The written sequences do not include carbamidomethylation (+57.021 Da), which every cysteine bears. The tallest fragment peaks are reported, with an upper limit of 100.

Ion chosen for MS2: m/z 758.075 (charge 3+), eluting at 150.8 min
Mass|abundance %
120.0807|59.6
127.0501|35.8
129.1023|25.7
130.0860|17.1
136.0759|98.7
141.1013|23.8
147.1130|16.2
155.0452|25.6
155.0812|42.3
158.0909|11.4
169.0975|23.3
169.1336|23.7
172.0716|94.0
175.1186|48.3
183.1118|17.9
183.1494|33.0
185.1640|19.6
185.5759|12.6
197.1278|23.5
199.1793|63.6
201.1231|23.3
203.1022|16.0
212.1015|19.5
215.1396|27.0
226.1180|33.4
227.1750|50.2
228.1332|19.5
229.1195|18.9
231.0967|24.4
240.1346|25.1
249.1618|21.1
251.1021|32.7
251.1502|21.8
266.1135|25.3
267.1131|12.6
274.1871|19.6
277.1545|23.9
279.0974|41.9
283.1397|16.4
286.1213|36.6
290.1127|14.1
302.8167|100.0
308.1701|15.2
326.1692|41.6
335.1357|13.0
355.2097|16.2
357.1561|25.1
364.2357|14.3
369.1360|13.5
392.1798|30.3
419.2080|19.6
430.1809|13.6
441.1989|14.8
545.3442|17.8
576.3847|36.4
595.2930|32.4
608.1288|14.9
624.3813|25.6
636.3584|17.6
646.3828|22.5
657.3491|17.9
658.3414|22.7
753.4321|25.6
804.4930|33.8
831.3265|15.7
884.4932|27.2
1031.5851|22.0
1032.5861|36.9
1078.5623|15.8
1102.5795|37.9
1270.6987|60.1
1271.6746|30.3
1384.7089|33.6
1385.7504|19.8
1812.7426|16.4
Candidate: GNVDYILINPAAFTHTSVALR
Reliability: 90%
Cleavages seen: 8 of 20
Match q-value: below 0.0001
Stretches of unproven order: G1-N2, V3-I8, P10-A11, A12-F13, T14-H15, S17-L20
Ions assigned:
120.08	imm. F
136.08	imm. Y
155.05	b2-NH3
158.09	y1-NH3
172.07	b2
175.12	y1
240.13	int(PAA)
283.14	int(NPA)
369.14	b4-NH3
392.18	int(DYI)
545.34	y5
646.38	y6
884.49	y8
1102.58	y10
1270.70	y12
1384.71	y13

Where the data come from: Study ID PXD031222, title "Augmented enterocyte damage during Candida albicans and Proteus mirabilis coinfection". Species listed for the study: Candida albicans and Proteus mirabilis HI4320. Sample conditions: strain: HI4320; medium: KBM cell culture medium; treatment: none (unconditioned medium); time: 5 h. Digested with trypsin. The mass spectrometer was Q Exactive HF.